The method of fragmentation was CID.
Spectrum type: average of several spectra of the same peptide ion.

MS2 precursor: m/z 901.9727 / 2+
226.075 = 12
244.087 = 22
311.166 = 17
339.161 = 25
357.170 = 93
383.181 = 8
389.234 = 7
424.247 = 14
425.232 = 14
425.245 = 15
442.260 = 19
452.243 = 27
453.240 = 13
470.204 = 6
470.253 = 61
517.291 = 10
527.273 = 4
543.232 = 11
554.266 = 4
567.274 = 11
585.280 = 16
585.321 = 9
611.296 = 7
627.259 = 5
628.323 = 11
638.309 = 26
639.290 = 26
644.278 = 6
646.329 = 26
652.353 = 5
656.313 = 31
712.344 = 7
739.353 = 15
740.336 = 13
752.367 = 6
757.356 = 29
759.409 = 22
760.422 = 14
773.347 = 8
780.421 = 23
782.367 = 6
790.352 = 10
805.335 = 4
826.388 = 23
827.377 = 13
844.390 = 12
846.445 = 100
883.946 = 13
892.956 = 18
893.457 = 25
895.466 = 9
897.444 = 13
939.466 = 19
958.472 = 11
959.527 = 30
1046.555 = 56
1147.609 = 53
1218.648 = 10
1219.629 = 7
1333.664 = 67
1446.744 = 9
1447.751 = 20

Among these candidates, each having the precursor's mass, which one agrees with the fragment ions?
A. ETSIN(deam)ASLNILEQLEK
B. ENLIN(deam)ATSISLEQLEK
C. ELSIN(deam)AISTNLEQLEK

Choice B (ENLIN(deam)ATSISLEQLEK).

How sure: 99%
Peak assignments: 226.075 b2-H2O, 244.087 b2, 339.161 b3-H2O, 357.170 b3, 389.234 y3, 442.260 a4, 452.243 b4-H2O, 453.240 b4-H2O M+1, 470.253 b4, 517.291 y4, 567.274 b5-H2O, 585.280 b5, 628.323 y5-H2O, 638.309 b6-H2O, 639.290 b6-NH3, 646.329 y5, 656.313 b6, 739.353 b7-H2O, 740.336 b7-NH3, 757.356 b7, 759.409 y6, 760.422 y6 M+1, 780.421 y14^2+, 826.388 b8-H2O, 827.377 b8-NH3, 844.390 b8, 846.445 y7, 892.956 p-H2O^2+, 893.457 p-NH3^2+, 939.466 b9-H2O, 959.527 y8, 1046.555 y9, 1147.609 y10, 1218.648 y11, 1333.664 y12, 1446.744 y13